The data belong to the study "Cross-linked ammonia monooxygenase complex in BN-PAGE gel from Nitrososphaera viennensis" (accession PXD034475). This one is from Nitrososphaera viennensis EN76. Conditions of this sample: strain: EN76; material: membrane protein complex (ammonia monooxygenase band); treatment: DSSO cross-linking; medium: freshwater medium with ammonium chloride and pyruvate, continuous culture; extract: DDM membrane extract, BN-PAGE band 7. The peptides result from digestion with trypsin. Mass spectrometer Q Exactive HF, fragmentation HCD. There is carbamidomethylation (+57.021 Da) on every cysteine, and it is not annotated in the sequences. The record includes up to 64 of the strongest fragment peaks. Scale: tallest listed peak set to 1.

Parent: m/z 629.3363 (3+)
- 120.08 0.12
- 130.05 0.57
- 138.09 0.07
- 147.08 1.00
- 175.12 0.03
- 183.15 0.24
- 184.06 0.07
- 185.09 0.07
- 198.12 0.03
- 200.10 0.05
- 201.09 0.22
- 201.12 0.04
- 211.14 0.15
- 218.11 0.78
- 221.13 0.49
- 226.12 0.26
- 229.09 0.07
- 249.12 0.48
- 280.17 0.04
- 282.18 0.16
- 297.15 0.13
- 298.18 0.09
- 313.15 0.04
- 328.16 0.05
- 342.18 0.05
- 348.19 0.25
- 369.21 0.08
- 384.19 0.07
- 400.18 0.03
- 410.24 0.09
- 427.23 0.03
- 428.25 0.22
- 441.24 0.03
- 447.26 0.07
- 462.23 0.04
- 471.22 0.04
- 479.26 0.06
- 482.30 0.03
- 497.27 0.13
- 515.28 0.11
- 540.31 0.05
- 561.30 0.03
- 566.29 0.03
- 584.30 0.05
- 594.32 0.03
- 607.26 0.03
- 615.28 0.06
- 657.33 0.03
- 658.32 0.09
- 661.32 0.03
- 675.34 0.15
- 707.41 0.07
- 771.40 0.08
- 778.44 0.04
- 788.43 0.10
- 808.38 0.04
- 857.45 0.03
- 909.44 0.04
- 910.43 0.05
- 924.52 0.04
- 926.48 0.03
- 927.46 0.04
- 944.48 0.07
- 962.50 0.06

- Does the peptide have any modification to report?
  No modifications to list.

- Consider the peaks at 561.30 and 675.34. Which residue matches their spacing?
  Measured gap 114.04 versus residue mass 114.04: a match to asparagine (N).

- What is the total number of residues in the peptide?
  The peptide has 18 residues.

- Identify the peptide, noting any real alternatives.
  1. TFVVNNISSPQALSPIAQ (prob. 99%)

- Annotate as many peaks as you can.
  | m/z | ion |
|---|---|
| 120.08 | immonium F |
| 130.05 | y1-NH3+ |
| 147.08 | y1+ |
| 183.15 | internal PI-CO |
| 185.09 | internal SP |
| 198.12 | internal PQ-CO |
| 200.10 | y2-H2O+ |
| 201.09 | y2-NH3+ |
| 201.12 | internal IS |
| 211.14 | internal PI |
| 218.11 | y2+ |
| 221.13 | a2+ |
| 226.12 | internal PQ |
| 229.09 | internal NN |
| 249.12 | b2+ |
| 280.17 | internal LSP-H2O |
| 282.18 | internal PIA |
| 297.15 | internal PQA |
| 298.18 | internal LSP |
| 313.15 | internal SPQ |
| 328.16 | internal VNN |
| 342.18 | internal NNI |
| 348.19 | b3+ |
| 369.21 | internal ALSP |
| 384.19 | internal SPQA |
| 400.18 | internal SSPQ |
| 410.24 | y4-H2O+ |
| 427.23 | internal VVNN |
| 428.25 | y4+ |
| 441.24 | internal VNNI |
| 447.26 | b4+ |
| 497.27 | y5-H2O+ |
| 515.28 | y5+ |
| 561.30 | b5+ |
| 657.33 | b6-H2O+ |
| 658.32 | b6-NH3+ |
| 675.34 | b6+ |
| 771.40 | b7-NH3+ |
| 788.43 | b7+ |
| 857.45 | b8-H2O+ |
| 924.52 | y9+ |
| 944.48 | b9-H2O+ |
| 962.50 | b9+ |